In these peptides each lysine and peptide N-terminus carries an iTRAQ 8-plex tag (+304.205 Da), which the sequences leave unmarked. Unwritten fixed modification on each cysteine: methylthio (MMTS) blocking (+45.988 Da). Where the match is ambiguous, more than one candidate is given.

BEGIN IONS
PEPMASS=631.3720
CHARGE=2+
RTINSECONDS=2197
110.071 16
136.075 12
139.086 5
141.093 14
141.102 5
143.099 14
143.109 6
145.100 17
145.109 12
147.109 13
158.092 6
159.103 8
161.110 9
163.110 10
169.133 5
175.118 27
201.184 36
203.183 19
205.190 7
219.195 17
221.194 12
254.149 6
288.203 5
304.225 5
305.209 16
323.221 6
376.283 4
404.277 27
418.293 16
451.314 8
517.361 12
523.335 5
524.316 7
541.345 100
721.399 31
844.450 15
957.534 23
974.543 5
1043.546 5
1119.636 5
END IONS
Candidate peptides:
1. LSTDPVGIR, very high, 98%
Modifications: only the fixed ones
Precursor mass error: -4.0 ppm
Intensity explained: 41%
Order taken from the database: S2-D4, P5-G7
Ion assignments: 541.345 -> y5 | 721.399 -> b4 | 175.118 -> y1 | 305.209 -> intact tag | 418.293 -> b1 | 844.450 -> y8 | 524.316 -> y5-NH3 | 158.092 -> y1-NH3 | 254.149 -> internal-PVG | 288.203 -> y2 | 974.543 -> b7

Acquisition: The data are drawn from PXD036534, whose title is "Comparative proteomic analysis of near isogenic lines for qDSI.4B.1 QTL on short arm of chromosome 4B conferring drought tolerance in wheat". Sample: Triticum aestivum. Conditions of this sample: strain: near-isogenic line pair qDSI.4B.1-8; material: flag leaf; time: 7 days after anthesis; fraction: 8. Enzyme: trypsin. Analysis was carried out on Q Exactive HF.